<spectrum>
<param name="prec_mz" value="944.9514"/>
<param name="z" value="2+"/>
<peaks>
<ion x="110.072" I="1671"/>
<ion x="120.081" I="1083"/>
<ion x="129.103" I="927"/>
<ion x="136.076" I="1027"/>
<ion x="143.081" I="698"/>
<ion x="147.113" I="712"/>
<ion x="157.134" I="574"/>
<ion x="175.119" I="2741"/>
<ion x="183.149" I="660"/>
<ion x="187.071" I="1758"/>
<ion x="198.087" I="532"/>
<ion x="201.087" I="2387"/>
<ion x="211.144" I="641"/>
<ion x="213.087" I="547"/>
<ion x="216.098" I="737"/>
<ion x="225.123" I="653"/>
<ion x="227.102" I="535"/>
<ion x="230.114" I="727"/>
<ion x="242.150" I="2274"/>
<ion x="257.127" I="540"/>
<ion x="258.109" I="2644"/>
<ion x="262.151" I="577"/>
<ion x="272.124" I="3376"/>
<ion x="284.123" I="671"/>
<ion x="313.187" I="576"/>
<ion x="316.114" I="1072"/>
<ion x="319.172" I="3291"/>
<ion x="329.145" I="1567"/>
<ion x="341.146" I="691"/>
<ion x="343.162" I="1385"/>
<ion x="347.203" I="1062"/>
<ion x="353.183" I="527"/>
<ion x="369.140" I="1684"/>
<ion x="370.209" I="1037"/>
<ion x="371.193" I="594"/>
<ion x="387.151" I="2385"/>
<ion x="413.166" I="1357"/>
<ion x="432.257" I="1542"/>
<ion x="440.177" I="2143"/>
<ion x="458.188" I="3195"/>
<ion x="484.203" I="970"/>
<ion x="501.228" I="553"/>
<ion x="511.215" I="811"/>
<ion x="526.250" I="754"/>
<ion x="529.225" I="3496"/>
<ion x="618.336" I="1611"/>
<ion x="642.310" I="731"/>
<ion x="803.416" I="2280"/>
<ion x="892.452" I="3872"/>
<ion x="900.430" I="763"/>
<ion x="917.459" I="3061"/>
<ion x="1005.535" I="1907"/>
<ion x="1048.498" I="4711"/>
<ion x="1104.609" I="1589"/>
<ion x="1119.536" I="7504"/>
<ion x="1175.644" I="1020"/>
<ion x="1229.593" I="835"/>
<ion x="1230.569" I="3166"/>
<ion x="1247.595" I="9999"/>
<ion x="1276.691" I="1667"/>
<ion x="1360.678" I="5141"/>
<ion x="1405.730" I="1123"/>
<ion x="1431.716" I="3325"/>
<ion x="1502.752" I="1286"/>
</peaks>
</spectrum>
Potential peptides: {"ADAEAAIQAMNGQWLGSR": 0.99}
Calculated monoisotopic mass: 1887.8897 Da
Matched intensity: 73%
Order not fixed by the main ion series: A1-D2, G12-Q13
Fragment matches: 175.119 y1 +R | 262.151 y2 +S | 319.172 y3 +G | 432.257 y4 +L | 618.336 y5 +W | 803.416 y7 +GQ | 917.459 y8 +N | 1048.498 y9 +M | 1119.536 y10 +A | 1247.595 y11 +Q | 1360.678 y12 +I | 1431.716 y13 +A | 1502.752 y14 +A | 187.071 b2 +AD | 258.109 b3 +A | 387.151 b4 +E | 458.188 b5 +A | 529.225 b6 +A | 642.310 b7 +I | 900.430 y8-17 | 1229.593 y11-18 | 1230.569 y11-17 | 369.140 b4-18 | 440.177 b5-18 | 511.215 b6-18 | 230.114 a3 | 501.228 a6 | 143.081 internal AA | 201.087 internal AE | 242.150 internal IQ | 272.124 internal AEA | 313.187 internal AIQ | 316.114 internal DAE | 343.162 internal AEAA

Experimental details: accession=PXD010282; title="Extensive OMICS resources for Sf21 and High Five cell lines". Organisms in this study: Spodoptera frugiperda and Trichoplusia ni. Digestion was done with trypsin. Fragments with a clear isotope pattern were recalculated as singly charged ions.